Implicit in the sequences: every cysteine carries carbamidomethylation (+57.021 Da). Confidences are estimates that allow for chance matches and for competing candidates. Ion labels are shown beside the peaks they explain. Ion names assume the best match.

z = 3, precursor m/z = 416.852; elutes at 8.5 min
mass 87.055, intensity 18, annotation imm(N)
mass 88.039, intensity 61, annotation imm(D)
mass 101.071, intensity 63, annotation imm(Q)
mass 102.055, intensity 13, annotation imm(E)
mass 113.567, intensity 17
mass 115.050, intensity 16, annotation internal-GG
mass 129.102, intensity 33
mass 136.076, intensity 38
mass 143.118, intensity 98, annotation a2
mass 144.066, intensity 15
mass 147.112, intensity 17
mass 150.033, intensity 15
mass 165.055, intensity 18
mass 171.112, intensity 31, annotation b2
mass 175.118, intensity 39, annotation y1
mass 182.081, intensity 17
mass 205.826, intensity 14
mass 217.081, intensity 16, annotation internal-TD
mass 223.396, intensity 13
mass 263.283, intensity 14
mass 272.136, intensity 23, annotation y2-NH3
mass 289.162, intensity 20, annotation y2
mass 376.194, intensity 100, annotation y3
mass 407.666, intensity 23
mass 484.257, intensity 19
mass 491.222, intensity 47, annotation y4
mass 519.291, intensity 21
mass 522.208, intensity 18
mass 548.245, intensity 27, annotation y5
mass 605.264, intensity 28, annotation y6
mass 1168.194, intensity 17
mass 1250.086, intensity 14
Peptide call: GLQETDGGDSNR, 99%
Mods: none
Molecular formula: C47H77N17O23
Matched intensity: 65%

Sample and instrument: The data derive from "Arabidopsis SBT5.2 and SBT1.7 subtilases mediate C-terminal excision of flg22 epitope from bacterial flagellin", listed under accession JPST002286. Conditions of this sample: organism: Arabidopsis thaliana; strain: Columbia; material: native 2D gel piece of submerged culture medium; genotype: wild type; medium: B5 liquid medium with 1% sucrose; extract: in-gel Lys-C/trypsin digest. Digestion of the proteins employed trypsin. How were the spectra acquired? On Q Exactive, using HCD.